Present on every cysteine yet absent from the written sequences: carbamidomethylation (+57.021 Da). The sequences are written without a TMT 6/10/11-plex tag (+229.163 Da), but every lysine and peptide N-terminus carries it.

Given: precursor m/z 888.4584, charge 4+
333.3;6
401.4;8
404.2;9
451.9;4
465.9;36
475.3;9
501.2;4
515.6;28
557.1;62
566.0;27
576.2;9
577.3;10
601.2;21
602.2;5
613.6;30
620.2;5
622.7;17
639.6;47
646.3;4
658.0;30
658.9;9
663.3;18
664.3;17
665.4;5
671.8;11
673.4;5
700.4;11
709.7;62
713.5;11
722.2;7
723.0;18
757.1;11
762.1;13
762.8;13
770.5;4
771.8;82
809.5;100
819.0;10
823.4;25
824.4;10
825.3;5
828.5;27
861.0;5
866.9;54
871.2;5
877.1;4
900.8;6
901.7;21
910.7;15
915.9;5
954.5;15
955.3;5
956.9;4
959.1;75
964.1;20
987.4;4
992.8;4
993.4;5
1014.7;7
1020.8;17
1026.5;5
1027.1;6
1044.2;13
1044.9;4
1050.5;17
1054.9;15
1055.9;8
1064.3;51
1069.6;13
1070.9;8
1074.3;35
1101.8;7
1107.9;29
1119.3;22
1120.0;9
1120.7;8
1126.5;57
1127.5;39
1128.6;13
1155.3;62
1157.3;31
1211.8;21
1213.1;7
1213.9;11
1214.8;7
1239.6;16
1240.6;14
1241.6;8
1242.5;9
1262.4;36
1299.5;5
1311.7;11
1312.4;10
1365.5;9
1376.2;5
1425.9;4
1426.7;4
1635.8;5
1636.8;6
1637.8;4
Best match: YLASHEVTLAEKDPLWLGDMCSTAATGR [0.99]
Mods: only the fixed ones | Molecular formula: C150[13C]8H250N38[15N]2O48S2 | Monoisotopic mass: 3549.8002 Da | Precursor mass error: +1.2 ppm | Share of listed intensity explained: 45% | Cleavages seen: 20 of 27 | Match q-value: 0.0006 | Species: Paratrimastix pyriformis | Observed mass: 3549.804 Da | Order not fixed by the main ion series: Y1-A3, S4-H5, E11-D13, T26-R28
What each peak is:
809.5 b17^3 or y15-18^2
771.8 b16^3
709.7 b15^3
1126.5 y11
866.9 b19^3 or y16-18^2
1127.5 y11 13C
465.9 b6^2
658.0 b10^2
515.6 b7^2
566.0 b8^2
823.4 y8
1119.3 y18^2
663.3 y7
622.7 b9^2
1239.6 y12
954.5 y9
1054.9 y17^2 or b15-18^2
1240.6 y12 13C
1069.6 y10
671.8 b14^3
713.5 y13^2 or b11-18^2
577.3 b3
824.4 y8 13C
404.2 y4
576.2 y6
475.3 y5
401.4 b5^2
1213.1 b17^2
1636.8 y15 13C
333.3 y3
1635.8 y15
955.3 y9 13C
1299.5 b19^2
620.2 y12^2

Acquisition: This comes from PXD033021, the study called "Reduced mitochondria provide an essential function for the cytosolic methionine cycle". Material from Paratrimastix pyriformis was analysed. The enzyme used for digestion was trypsin. How were the spectra acquired? On Orbitrap Fusion, using CID. Fragments were measured at unit resolution, so match them within 0.5 m/z.